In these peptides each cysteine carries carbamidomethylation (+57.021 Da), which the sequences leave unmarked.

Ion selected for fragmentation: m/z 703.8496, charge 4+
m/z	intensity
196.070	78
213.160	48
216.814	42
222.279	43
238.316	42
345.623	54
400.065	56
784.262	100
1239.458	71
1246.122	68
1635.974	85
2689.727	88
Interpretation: YGTTTGWFTAQPLLEFIYAWSGFR - possible, 60% or something else - possible, 40%
Precursor neutral mass: 2811.369 Da
Peak identities: y21(2+) at 1246.122

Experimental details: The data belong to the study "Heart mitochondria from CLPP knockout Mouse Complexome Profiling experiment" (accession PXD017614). Sample: Mus musculus. The sample: material: heart mitochondria; extract: digitonin, BN-PAGE gel slices. Enzymatic digestion was performed using trypsin. The peptides were measured on Q Exactive. Fragment m/z values are singly charged equivalents where a charge could be assigned, and as recorded otherwise.